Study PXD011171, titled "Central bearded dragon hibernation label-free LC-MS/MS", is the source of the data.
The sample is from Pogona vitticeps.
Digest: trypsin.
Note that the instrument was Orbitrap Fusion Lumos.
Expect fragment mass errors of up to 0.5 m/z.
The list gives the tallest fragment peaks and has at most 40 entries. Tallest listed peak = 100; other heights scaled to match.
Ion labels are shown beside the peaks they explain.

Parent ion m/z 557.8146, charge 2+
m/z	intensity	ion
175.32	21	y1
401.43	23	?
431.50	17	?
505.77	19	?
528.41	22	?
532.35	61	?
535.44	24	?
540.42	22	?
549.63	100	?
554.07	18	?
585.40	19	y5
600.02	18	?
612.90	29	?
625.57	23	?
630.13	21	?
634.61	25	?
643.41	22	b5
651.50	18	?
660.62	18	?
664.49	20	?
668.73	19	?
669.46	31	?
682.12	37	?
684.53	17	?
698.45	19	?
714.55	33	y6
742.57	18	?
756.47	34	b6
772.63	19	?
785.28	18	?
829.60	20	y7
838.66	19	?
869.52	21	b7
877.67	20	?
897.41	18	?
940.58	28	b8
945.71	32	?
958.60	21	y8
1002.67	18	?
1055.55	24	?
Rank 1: REDELILAR, 99%
Calculated mass: 1113.6142 Da | Mass error: +0.4 ppm | Measured neutral mass: 1113.615 Da